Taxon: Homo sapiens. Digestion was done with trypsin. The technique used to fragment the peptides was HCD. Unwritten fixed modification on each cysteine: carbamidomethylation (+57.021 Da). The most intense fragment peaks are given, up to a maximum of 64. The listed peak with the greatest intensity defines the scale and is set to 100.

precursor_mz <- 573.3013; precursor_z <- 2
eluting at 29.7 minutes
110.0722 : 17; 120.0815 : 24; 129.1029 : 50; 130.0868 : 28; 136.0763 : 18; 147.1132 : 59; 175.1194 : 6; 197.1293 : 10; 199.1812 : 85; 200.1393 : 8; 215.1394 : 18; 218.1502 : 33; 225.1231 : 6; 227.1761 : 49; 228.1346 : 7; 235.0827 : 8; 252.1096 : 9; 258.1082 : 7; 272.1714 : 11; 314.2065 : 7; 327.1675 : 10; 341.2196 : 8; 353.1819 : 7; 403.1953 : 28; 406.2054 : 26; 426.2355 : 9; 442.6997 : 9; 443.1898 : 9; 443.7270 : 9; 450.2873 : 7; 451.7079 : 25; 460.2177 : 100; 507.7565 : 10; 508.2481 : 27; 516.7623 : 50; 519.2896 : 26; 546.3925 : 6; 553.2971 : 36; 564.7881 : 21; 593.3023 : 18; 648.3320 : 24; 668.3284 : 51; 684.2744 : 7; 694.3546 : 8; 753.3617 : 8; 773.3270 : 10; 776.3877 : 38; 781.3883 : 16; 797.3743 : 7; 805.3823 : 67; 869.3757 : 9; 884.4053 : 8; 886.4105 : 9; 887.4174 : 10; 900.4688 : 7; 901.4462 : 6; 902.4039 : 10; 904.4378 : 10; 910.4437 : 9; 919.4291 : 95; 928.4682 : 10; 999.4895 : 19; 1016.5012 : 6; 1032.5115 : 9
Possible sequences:
#1 ILNHDTSFAK, almost certain, 99%
Modifications: none | Formula: C51H80N14O16 | Calculated mass: 1144.5877 Da | Cleavages seen: 9 of 9
Peak labels:
imm. H: 110.0722
imm. F: 120.0815
y1-18: 129.1029
y1-17: 130.0868
y1: 147.1132
a2: 199.1812
y2-18: 200.1393
y2: 218.1502
b2: 227.1761
internal LN: 228.1346
internal NH: 252.1096
b3: 341.2196
y7^2+: 403.1953
y8-17^2+: 451.7079
y8^2+: 460.2177
y9-18^2+: 507.7565
y9-17^2+: 508.2481
y9^2+: 516.7623
y5: 553.2971
precursor-17^2+: 564.7881
b5: 593.3023
y6: 668.3284
b6: 694.3546
b7: 781.3883
y7: 805.3823
y8-17: 902.4039
b8-18: 910.4437
y8: 919.4291
b8: 928.4682
b9: 999.4895
y9: 1032.5115